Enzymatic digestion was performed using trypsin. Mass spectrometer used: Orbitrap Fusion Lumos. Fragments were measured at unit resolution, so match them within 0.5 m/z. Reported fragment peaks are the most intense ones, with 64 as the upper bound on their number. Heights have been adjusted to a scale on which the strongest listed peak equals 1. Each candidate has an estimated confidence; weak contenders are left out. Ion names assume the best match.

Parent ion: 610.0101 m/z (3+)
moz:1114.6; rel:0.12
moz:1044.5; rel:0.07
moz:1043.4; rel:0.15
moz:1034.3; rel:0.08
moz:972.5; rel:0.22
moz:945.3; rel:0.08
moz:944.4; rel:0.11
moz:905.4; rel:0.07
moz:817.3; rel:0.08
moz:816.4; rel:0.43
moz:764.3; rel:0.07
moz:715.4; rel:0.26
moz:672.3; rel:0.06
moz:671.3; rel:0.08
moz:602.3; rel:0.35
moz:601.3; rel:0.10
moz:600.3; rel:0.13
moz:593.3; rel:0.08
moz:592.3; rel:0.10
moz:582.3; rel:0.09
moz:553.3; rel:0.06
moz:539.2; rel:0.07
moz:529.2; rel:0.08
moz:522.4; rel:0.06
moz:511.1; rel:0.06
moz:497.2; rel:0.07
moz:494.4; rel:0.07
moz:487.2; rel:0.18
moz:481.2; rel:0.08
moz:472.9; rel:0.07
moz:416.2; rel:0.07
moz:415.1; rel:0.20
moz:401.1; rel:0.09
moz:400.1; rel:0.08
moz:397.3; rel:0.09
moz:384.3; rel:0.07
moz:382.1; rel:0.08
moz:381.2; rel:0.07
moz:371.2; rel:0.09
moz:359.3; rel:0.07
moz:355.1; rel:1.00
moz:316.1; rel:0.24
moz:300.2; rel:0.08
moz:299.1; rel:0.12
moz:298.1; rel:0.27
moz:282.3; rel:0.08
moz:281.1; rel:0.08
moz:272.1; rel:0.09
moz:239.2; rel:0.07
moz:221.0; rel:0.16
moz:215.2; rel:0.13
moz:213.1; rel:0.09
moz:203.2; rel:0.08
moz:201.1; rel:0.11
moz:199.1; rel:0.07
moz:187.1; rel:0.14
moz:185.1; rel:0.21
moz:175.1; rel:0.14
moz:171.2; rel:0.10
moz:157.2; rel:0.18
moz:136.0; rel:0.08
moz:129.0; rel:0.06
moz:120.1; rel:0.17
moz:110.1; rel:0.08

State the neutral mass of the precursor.
1827.008 Da, the result of (m/z minus 1.00728) times 3.

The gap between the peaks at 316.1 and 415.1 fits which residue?
Taking the difference yields 99.0, in agreement with valine (V), residue mass 99.1.

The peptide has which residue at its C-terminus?
Arginine, symbol R.

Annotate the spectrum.
| m/z | ion |
|---|---|
| 175.1 | y1 |
| 359.3 | y3 |
| 487.2 | y4 |
| 602.3 | y5 |
| 715.4 | y6 |
| 816.4 | y7 |
| 972.5 | y9 |
| 1043.4 | y10 |
| 522.4 | y10 2+ |
| 1114.6 | y11 |
| 316.1 | b3 |
| 415.1 | b4 |
| 671.3 | b14 2+ |
| 157.2 | y1-H2O |
| 298.1 | b3-H2O |
| 397.3 | b4-H2O |
| 416.2 | b4 iso1 |
| 817.3 | y7 iso1 |
| 1044.5 | y10 iso1 |

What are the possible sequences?
  DSLVVSIAAGVTLDQLAR	secure

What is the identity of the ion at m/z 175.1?
The signal at m/z 175.1 corresponds to y1, namely the last residue (R), charge 1+.